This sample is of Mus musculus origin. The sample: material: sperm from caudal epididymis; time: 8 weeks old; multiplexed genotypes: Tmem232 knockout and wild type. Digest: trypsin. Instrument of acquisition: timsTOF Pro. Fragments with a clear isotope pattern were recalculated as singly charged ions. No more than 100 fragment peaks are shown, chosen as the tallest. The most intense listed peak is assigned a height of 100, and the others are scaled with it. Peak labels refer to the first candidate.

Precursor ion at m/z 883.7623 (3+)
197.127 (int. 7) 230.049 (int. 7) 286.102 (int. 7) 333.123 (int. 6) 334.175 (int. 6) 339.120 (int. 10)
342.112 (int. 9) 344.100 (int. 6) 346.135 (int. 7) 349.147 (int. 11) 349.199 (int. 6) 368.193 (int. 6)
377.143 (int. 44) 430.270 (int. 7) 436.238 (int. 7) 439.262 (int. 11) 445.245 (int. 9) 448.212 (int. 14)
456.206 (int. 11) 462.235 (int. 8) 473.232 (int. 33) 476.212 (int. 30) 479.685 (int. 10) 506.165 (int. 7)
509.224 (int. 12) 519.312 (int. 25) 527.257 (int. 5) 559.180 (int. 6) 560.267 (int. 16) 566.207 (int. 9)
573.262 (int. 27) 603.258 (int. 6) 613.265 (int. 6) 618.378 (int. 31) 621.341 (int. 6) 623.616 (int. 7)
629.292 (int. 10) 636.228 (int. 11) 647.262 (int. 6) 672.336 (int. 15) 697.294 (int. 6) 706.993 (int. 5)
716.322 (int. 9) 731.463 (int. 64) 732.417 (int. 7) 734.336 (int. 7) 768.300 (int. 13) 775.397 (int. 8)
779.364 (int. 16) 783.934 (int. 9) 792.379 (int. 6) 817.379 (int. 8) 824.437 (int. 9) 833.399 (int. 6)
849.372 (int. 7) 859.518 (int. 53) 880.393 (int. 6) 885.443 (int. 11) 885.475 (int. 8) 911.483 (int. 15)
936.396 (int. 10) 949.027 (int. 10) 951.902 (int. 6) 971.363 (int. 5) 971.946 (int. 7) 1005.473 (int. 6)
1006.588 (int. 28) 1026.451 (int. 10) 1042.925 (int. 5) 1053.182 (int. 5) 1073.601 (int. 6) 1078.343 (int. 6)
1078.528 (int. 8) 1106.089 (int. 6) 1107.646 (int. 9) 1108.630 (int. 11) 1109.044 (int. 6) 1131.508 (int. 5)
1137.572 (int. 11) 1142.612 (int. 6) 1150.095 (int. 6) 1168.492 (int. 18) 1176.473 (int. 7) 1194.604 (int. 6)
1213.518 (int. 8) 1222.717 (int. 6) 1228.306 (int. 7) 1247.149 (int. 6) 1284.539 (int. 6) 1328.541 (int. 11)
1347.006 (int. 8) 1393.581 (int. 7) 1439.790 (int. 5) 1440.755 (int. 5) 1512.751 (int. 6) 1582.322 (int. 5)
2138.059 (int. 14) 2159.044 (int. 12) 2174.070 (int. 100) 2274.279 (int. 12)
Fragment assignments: [(519.312, "y5"), (618.378, "y6"), (731.463, "y7"), (859.518, "y8"), (430.270, "y8++"), (1006.588, "y9"), (1107.646, "y10"), (1440.755, "y13"), (2174.070, "y20"), (377.143, "b3"), (476.212, "b4"), (573.262, "b5"), (672.336, "b6"), (1078.528, "y20-H2O++"), (1393.581, "b13-H2O"), (349.147, "a3"), (560.267, "internal PVFES")]
Match: NDFVPVFESSSN(deam)SMTFQIVTGLTK
Assignment confidence: 80%
Observed mass: 2648.265 Da